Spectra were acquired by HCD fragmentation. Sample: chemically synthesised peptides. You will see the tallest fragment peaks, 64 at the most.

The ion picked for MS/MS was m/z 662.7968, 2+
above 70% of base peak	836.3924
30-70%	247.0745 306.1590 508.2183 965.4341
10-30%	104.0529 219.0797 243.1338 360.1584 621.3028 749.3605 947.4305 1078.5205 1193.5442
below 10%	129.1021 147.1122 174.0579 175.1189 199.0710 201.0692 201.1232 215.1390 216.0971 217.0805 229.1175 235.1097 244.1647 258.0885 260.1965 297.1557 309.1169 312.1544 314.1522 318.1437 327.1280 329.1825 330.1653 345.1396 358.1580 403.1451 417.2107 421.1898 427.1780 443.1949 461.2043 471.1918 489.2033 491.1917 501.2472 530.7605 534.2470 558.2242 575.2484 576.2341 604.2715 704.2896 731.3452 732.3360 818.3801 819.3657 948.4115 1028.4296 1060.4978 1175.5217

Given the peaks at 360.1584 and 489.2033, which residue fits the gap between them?
Subtraction gives 129.0449, which matches the residue mass of glutamate (E) (129.0426).

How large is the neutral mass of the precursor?
From (m/z − 1.00728) × 2 we get 1323.579 Da.

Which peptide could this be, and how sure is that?
1) MDLESQISDMR: 0.99

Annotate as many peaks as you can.
104.05 [immonium M], 175.12 [y1], 199.07 [internal-ES-H2O], 201.12 [internal-IS], 215.14 [internal-LE-CO], 216.10 [internal-SQ], 217.08 [internal-ES], 219.08 [a2], 229.12 [internal-DL], 243.13 [internal-LE], 247.07 [b2], 306.16 [y2], 312.15 [internal-LES-H2O], 327.13 [internal-ESQ-H2O], 329.18 [internal-SQI], 330.17 [internal-LES], 345.14 [internal-ESQ], 358.16 [internal-DLE], 360.16 [b3], 421.19 [y3], 461.20 [a4], 471.19 [b4-H2O], 489.20 [b4], 491.19 [y4-NH3], 508.22 [y4], 530.76 [y9-H2O 2+], 558.22 [b5-H2O], 576.23 [b5], 604.27 [y5-NH3], 621.30 [y5], 704.29 [b6], 731.35 [y6-H2O], 732.34 [y6-NH3], 749.36 [y6], 818.38 [y7-H2O], 819.37 [y7-NH3], 836.39 [y7], 947.43 [y8-H2O], 948.41 [y8-NH3], 965.43 [y8], 1078.52 [y9], 1193.54 [y10]

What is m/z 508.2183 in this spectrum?
Identity of m/z 508.2183: y4 - the last 4 residues (SDMR), charge 1+.